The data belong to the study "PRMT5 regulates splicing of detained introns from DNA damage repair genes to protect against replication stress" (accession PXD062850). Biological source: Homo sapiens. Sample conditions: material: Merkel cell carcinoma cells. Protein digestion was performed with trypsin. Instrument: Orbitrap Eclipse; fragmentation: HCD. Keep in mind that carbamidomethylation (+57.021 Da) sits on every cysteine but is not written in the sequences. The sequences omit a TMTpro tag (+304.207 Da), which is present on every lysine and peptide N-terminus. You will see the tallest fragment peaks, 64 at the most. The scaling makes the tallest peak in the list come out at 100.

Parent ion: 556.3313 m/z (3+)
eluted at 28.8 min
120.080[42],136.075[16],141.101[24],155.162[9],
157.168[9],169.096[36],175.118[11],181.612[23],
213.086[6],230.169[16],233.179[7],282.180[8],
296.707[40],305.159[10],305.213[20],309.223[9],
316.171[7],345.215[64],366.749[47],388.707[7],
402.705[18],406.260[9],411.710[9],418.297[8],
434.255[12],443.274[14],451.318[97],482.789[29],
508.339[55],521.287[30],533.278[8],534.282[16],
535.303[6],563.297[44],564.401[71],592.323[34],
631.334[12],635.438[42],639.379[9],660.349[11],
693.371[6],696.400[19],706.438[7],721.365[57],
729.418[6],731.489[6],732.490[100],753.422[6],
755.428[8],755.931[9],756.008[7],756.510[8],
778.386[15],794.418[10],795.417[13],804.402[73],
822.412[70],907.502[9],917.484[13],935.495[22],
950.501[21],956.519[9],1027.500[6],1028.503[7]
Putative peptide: TDAETLPALK, 99%
PTMs: only the fixed ones
Formula: C62[13C]14H129N13[15N]4O23
From protein: Bifunctional 3'-phosphoadenosine 5'-phosphosulfate synthase 1 (PAPSS1, O43252)
Residues whose order the peaks leave open: none
Interpreted peaks:
732.490  y4
451.318  y1
804.402  b5-H2O
564.401  y2
822.412  b5
721.365  b4
366.749  y4++
635.438  y3
169.096  internal PA
592.323  b3
521.287  b2
141.101  internal PA-CO
935.495  b6
305.213  cleaved tag
917.484  b6-H2O
794.418  a5
406.260  b1
907.502  a6
282.180  internal LPA
693.371  a4